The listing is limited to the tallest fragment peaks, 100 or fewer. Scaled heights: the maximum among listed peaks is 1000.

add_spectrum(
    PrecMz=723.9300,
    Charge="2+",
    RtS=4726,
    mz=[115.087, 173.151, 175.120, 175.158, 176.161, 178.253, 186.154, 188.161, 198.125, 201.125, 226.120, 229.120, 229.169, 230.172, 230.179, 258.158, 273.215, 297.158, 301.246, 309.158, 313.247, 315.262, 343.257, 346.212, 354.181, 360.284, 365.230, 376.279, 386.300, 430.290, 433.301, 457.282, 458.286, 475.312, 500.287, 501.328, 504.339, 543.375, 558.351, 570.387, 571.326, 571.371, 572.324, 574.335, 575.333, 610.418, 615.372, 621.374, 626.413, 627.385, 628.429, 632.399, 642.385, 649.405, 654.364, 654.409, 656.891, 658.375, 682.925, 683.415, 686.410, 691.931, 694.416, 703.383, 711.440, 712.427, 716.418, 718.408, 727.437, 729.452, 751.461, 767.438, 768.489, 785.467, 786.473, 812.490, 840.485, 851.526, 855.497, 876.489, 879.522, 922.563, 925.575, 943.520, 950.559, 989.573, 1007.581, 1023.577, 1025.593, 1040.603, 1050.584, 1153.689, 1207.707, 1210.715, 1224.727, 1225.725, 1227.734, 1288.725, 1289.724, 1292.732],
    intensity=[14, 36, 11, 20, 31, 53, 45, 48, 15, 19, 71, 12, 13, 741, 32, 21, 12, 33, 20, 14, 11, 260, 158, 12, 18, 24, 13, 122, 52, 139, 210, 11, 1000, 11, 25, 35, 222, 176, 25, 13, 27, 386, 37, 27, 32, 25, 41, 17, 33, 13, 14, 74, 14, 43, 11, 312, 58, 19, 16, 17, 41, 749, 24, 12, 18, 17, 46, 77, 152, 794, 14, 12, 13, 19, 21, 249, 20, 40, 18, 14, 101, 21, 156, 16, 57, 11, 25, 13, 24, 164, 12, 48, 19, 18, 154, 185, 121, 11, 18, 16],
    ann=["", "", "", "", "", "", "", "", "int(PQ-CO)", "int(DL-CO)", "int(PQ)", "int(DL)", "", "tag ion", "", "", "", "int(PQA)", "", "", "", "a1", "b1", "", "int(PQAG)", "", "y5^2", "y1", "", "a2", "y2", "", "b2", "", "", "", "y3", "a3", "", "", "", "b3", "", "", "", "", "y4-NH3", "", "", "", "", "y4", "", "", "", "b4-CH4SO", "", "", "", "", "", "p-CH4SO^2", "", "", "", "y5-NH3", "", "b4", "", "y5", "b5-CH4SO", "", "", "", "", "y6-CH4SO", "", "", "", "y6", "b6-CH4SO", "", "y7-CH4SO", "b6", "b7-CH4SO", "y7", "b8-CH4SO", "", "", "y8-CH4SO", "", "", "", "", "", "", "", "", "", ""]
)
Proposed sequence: [TMT6plex]-IDLM[Oxidation]PQAGK[TMT6plex]
Estimated probability: 99%
Competing matches: none
Chemical formula: C58[13C]8H113N13[15N]2O18S
Precursor mass error: +9.4 ppm
Cleavages seen: 8 of 8

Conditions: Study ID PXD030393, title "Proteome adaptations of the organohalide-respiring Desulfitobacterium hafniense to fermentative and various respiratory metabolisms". Material from Desulfitobacterium hafniense DCB-2 was analysed. Digestion was done with trypsin. Instrument and fragmentation method: Orbitrap Fusion Lumos, HCD.